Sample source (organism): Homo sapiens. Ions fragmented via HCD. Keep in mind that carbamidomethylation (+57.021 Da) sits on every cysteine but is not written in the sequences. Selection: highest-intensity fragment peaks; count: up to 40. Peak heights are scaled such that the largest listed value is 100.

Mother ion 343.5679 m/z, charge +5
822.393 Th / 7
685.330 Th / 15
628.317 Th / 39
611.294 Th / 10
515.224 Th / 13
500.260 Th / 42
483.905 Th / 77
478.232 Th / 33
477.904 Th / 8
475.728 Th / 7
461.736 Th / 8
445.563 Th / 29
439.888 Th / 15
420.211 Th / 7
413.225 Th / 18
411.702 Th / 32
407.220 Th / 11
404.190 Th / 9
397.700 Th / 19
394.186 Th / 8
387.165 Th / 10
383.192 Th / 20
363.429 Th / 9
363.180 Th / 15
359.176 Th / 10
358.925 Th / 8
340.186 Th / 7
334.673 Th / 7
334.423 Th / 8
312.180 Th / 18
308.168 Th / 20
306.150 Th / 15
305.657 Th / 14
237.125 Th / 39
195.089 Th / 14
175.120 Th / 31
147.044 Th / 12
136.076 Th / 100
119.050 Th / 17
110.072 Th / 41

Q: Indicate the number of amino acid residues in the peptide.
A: Peptide length = 14 residues.

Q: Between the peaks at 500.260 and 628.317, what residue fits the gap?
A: Subtraction gives 128.057, which matches the residue mass of glutamine (Q) (128.059).

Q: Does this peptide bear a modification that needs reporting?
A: None to report.

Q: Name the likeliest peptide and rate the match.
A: TYDDRQLGHQSTHR, very high, 99%

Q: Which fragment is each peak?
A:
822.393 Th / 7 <y7>
685.330 Th / 15 <unassigned>
628.317 Th / 39 <y5>
611.294 Th / 10 <y5-NH3>
515.224 Th / 13 <int DDRQ>
500.260 Th / 42 <y4>
483.905 Th / 77 <y12^3+>
478.232 Th / 33 <unassigned>
477.904 Th / 8 <unassigned>
475.728 Th / 7 <unassigned>
461.736 Th / 8 <unassigned>
445.563 Th / 29 <y11^3+>
439.888 Th / 15 <unassigned>
420.211 Th / 7 <unassigned>
413.225 Th / 18 <y3>
411.702 Th / 32 <y7^2+>
407.220 Th / 11 <y10^3+>
404.190 Th / 9 <unassigned>
397.700 Th / 19 <unassigned>
394.186 Th / 8 <unassigned>
387.165 Th / 10 <int DDR>
383.192 Th / 20 <y6^2+>
363.429 Th / 9 <unassigned>
363.180 Th / 15 <unassigned>
359.176 Th / 10 <unassigned>
358.925 Th / 8 <unassigned>
340.186 Th / 7 <unassigned>
334.673 Th / 7 <unassigned>
334.423 Th / 8 <unassigned>
312.180 Th / 18 <y2>
308.168 Th / 20 <unassigned>
306.150 Th / 15 <y5-NH3^2+>
305.657 Th / 14 <y5-H2O^2+>
237.125 Th / 39 <a2>
195.089 Th / 14 <int GH>
175.120 Th / 31 <y1>
147.044 Th / 12 <unassigned>
136.076 Th / 100 <imm Y>
119.050 Th / 17 <unassigned>
110.072 Th / 41 <imm H>

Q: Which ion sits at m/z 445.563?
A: Peak at m/z 445.563, assigned y11^3+: the last 11 residues (DRQLGHQSTHR), charge 3+.

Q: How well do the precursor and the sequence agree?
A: m/z calculated: 343.5669. Resulting error: +3.0 ppm.

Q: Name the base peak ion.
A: The annotation at m/z 136.076 is imm Y, which stands for the immonium ion of tyrosine.